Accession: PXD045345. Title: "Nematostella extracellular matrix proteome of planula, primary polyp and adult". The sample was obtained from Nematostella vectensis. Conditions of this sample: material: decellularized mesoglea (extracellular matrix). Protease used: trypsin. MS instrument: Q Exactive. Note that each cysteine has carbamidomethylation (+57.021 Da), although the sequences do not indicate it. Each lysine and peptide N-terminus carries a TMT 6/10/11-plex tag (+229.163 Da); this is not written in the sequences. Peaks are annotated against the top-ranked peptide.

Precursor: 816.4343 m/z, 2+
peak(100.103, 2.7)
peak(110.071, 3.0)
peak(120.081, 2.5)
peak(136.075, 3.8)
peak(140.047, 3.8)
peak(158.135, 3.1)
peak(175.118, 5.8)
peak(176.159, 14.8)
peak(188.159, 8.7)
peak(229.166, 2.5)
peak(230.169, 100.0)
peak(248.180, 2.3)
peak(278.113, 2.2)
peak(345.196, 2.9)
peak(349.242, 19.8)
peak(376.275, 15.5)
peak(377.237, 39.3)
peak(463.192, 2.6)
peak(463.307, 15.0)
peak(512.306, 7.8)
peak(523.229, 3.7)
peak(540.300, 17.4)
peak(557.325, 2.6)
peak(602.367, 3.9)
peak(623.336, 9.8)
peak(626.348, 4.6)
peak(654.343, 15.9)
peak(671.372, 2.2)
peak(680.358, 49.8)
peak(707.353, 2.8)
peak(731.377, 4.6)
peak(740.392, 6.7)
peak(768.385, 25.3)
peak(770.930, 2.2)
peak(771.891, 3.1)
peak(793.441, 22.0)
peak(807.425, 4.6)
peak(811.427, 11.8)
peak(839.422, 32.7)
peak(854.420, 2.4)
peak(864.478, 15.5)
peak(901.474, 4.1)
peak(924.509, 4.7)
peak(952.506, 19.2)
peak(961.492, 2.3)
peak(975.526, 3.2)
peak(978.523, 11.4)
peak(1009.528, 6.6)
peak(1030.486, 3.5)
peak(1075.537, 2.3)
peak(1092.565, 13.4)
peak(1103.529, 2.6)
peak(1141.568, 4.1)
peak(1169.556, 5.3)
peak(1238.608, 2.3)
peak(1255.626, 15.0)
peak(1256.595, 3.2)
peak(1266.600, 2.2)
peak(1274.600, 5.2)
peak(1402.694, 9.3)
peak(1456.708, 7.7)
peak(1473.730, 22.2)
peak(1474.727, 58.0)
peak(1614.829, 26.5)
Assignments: {"cleaved tag": 230.169, "y(4)": 680.358, "b(1)": 377.237, "b(5)": 839.422, "b(4)": 768.385, "y(5)": 793.441, "a(1)": 349.242, "b(6)": 952.506, "b(2)": 540.300, "b(3)": 654.343, "y(6)": 864.478, "y(1)": 376.275, "y(9)": 1255.626, "y(2)": 463.307, "y(8)": 1092.565, "a(5)": 811.427, "y(7)": 978.523, "y(3)": 623.336, "a(2)": 512.306, "a(4)": 740.392, "b(7)": 1009.528, "b(8)": 1169.556, "a(6)": 924.509, "a(3)": 626.348, "precursor-H2O^2": 807.425, "a(8)": 1141.568, "imm. Y": 136.075, "b(9)": 1256.595, "internal-YNNA": 463.192, "imm. F": 120.081, "y(8)-NH3": 1075.537, "y(7)-NH3": 961.492, "y(9)-NH3": 1238.608, "internal-YN": 278.113}
Sequences that fit:
* FYNNAIGCSK | 0.99
Formula: C67[13C]8H116N16[15N]2O20S; Theoretical neutral mass: 1630.8543 Da; Precursor mass error: -0.2 ppm; Intensity explained: 70%; Cleavages seen: 9 of 9; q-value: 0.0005; Species: Nematostella vectensis; Observed mass: 1630.854 Da; Residues whose order the peaks leave open: none